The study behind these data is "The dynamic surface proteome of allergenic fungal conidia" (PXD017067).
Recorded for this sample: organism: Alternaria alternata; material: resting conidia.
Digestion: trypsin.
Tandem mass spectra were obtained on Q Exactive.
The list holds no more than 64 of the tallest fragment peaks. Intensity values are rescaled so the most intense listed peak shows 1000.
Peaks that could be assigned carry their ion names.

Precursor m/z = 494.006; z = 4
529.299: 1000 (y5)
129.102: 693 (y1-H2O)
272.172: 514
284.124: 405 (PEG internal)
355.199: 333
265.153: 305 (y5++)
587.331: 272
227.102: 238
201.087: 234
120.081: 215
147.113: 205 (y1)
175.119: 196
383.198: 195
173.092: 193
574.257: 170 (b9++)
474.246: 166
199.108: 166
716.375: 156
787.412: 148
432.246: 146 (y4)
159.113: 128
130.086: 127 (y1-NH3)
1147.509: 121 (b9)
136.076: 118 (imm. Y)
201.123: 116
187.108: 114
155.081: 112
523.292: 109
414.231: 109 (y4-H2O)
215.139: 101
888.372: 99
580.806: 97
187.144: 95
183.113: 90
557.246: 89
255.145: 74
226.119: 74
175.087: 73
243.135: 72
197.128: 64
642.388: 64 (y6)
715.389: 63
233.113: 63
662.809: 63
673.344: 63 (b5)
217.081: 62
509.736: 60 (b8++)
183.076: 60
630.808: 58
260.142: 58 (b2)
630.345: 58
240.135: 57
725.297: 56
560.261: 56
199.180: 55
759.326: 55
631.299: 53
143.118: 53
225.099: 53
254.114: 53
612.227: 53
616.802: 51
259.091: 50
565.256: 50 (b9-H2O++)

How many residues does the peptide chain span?
The peptide has 17 residues.

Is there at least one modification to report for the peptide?
No, none to report.

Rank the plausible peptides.
MKYIHSEEELAIPEGVK - 99%

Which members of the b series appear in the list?
b2, b5, b8 and b9.

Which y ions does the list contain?
y1, y4, y5 and y6.

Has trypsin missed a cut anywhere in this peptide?
Number missed: 1, directly after K2.